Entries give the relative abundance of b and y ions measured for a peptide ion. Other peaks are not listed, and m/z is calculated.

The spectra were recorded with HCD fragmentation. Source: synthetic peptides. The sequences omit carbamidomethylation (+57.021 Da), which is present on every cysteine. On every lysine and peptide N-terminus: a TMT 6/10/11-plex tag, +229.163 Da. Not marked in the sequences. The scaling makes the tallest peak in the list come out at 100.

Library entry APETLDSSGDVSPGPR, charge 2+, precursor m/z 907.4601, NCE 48
175.119[27] = y(1)
272.172[19] = y(2)
301.207[100] = b(1)
329.193[8] = y(3)
398.260[7] = b(2)
426.246[66] = y(4)
513.278[18] = y(5)
527.303[29] = b(3)
612.346[86] = y(6)
628.350[19] = b(4)
727.373[3] = y(7)
741.434[3] = b(5)
784.395[4] = y(8)
856.461[11] = b(6)
871.427[3] = y(9)
943.493[3] = b(7)
958.459[21] = y(10)
1073.486[3] = y(11)
1186.570[1] = y(12)
1202.574[4] = b(10)

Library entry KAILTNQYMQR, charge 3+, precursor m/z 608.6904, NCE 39
175.119[98] = y(1)
294.218[31] = b(1)^2
303.178[7] = y(2)
329.736[82] = b(2)^2
386.278[100] = b(3)^2
434.218[13] = y(3)
442.820[48] = b(4)^2
493.344[31] = b(5)^2
550.366[37] = b(6)^2
587.428[12] = b(1)
597.281[15] = y(4)
614.395[84] = b(7)^2
658.465[15] = b(2)
695.927[15] = b(8)^2
725.340[26] = y(5)
771.549[10] = b(3)
825.476[22] = b(10)^2
839.383[18] = y(6)
940.431[33] = y(7)
1053.515[25] = y(8)
1166.599[6] = y(9)
1237.636[12] = y(10)

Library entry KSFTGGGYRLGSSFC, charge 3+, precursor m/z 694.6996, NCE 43
179.048[100] = y(1)
294.218[14] = b(1)^2
326.117[27] = y(2)
337.734[24] = b(2)^2
411.268[14] = b(3)^2
413.149[2] = y(3)
461.792[8] = b(4)^2
490.302[7] = b(5)^2
518.813[16] = b(6)^2
547.324[47] = b(7)^2
587.428[8] = b(1)
628.856[14] = b(8)^2
670.286[1] = y(6)
674.460[3] = b(2)
826.388[3] = y(7)
1036.619[2] = b(6)
1046.472[2] = y(9)
1093.641[2] = b(7)
1103.494[4] = y(10)
1160.515[11] = y(11)
1256.704[2] = b(8)
1261.563[7] = y(12)
1408.631[3] = y(13)
1495.663[7] = y(14)

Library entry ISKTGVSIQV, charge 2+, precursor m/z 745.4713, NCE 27
246.145[9] = y(2)
343.254[15] = b(1)
359.229[2] = y(3)
430.286[1] = b(2)
446.261[1] = y(4)
473.310[2] = b(5)^2
522.845[18] = b(6)^2
566.361[22] = b(7)^2
622.903[58] = b(8)^2
686.932[100] = b(9)^2
787.544[2] = b(3)
888.592[1] = b(4)
945.613[1] = b(5)
1044.682[3] = b(6)
1131.714[3] = b(7)
1147.688[5] = y(9)
1244.798[4] = b(8)

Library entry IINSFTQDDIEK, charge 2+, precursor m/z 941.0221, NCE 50
343.254[100] = b(1)
376.276[23] = y(1)
456.338[30] = b(2)
505.318[10] = y(2)
570.381[27] = b(3)
618.402[5] = y(3)
657.413[10] = b(4)
733.429[2] = y(4)
804.482[1] = b(5)